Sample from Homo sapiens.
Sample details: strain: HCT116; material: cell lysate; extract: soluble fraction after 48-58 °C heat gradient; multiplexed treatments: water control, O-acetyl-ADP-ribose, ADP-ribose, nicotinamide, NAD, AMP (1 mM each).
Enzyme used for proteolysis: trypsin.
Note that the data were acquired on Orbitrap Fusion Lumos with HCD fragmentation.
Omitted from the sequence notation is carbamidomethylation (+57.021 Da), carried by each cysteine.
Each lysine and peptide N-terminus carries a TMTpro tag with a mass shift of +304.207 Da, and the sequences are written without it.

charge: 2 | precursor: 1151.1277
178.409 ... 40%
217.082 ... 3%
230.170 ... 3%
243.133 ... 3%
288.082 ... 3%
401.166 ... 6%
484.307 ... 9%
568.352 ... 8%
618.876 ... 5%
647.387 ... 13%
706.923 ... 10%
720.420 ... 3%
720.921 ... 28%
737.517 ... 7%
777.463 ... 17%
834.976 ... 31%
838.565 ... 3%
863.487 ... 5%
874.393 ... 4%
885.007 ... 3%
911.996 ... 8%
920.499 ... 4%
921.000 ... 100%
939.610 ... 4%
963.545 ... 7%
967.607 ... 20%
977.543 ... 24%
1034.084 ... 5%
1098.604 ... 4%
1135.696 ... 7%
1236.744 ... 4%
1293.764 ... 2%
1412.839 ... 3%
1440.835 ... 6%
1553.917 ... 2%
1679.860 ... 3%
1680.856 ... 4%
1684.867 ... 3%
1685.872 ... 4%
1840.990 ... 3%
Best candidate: KTEPATGFIDGDLIES
Confidence: high
Modifications: only the fixed ones; Monoisotopic mass: 2300.2397 Da; Matched intensity: 71%; Backbone bonds with an ion: 14 of 15; Protein's organism: Homo sapiens; Neutral mass: 2300.241 Da; Peptide ends: one end was not made by the enzyme; Order not fixed by the main ion series: P4-A5
Peak annotations:
921.000 → b12^2
834.976 → b10^2
720.921 → b8^2
977.543 → b13^2
967.607 → b3
777.463 → b9^2
911.996 → b12-18^2
1135.696 → b5
737.517 → b1
1440.835 → b8
401.166 → int IDGD
1034.084 → b14^2
863.487 → b11^2
939.610 → a3
1098.604 → b15^2
1236.744 → b6
243.133 → int IE
838.565 → b2
288.082 → int DGD
217.082 → y2-18
1412.839 → a8
1840.990 → b12
1293.764 → b7
1553.917 → b9